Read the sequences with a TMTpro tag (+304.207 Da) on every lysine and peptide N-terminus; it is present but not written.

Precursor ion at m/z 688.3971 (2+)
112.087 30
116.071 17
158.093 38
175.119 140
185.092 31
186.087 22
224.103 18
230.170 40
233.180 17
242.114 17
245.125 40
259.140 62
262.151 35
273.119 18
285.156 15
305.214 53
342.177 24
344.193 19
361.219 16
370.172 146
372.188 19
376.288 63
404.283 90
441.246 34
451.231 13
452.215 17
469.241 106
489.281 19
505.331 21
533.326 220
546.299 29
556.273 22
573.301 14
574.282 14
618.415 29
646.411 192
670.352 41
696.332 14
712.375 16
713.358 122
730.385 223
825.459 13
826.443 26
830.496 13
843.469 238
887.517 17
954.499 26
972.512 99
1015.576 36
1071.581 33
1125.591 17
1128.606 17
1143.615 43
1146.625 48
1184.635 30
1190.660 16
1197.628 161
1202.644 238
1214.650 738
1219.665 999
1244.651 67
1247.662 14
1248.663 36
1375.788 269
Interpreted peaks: {"y1": 175.119, "y2": 262.151, "y3": 361.219, "y4": 489.281, "y5": 546.299, "y7": 730.385, "y8": 843.469, "y9": 972.512, "b1": 404.283, "b2": 533.326, "b3": 646.411, "b5": 830.496, "b6": 887.517, "b7": 1015.576, "y1-NH3": 158.093, "y2-NH3": 245.125, "y3-NH3": 344.193, "y7-H2O": 712.375, "y7-NH3": 713.358, "y8-H2O": 825.459, "y8-NH3": 826.443, "y9-H2O": 954.499, "a1": 376.288, "a2": 505.331, "a3": 618.415, "prec": 1375.788, "internal PSG-H2O": 224.103, "internal PSG": 242.114, "internal SGQ": 273.119, "internal GQV": 285.156, "internal PSGQ": 370.172, "internal SGQV": 372.188, "internal PSGQV": 469.241, "internal PSGQVS": 556.273, "imm(R-NH3)": 112.087, "whole tag": 305.214}
Best hit: VEIPSGQVSR (confidence 0.99)
Elemental formula: C53[13C]7H103N15[15N]2O19
Precursor error: +0.3 ppm
Intensity explained: 47%
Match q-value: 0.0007
Source protein: Xin actin-binding repeat-containing protein 1 (XIRP1, Q702N8)
Organism: Homo sapiens
Observed mass: 1374.780 Da

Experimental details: This one is from Homo sapiens. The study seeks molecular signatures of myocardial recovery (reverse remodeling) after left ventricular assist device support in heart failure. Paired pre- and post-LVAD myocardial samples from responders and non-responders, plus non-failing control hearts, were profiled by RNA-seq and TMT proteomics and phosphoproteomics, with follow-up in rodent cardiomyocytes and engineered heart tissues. Protein cleavage by trypsin. For these measurements the instrument was Q Exactive HF-X. Multiply charged fragments may be listed at their singly charged m/z, since the data were charge-deconvoluted.